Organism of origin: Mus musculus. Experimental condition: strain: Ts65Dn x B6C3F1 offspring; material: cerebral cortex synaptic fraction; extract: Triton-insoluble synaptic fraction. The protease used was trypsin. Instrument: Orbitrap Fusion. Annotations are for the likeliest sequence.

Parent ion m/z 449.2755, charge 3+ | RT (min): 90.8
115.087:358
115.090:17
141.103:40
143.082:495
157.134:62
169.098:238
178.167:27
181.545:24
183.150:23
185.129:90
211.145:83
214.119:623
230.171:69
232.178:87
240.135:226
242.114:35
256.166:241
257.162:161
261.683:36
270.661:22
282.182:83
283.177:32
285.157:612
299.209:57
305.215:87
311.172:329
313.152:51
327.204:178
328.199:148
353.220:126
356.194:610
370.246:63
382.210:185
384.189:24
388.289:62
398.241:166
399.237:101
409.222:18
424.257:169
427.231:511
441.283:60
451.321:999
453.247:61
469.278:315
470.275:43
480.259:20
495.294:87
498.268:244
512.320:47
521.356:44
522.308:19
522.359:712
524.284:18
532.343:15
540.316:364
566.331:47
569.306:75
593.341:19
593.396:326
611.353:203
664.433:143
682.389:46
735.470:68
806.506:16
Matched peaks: 451.321 -> y1 +K(+304.21), 522.359 -> y2 +A, 261.683 -> y2++, 593.396 -> y3 +A, 664.433 -> y4 +A, 735.470 -> y5 +A, 806.506 -> y6 +A, 143.082 -> b2 +AA, 256.166 -> b3 +I, 327.204 -> b4 +A, 398.241 -> b5 +A, 469.278 -> b6 +A, 540.316 -> b7 +A, 611.353 -> b8 +A, 682.389 -> b9 +A, 522.308 -> b7-H2O, 593.341 -> b8-H2O, 115.087 -> a2, 299.209 -> a4, 370.246 -> a5, 441.283 -> a6, 512.320 -> a7, 157.134 -> internal-AI-CO, 185.129 -> internal-AI, 214.119 -> internal-AAA, 285.157 -> internal-AAAA, 305.215 -> intact tag
Top hit: AAIAAAAAAAAAK(+304.21) (prob. 99%)
PTMs: a TMTpro tag on K13
Elemental formula: C53[13C]7H105N15[15N]2O17
Calculated mass: 1344.8050 Da
Precursor error: -0.2 ppm
Share of listed intensity explained: 61%
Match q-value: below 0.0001
Protein: Large ribosomal subunit protein eL14 (Rpl14, Q9CR57)
Taxon: Mus musculus
Neutral mass: 1344.805 Da
Order taken from the database: none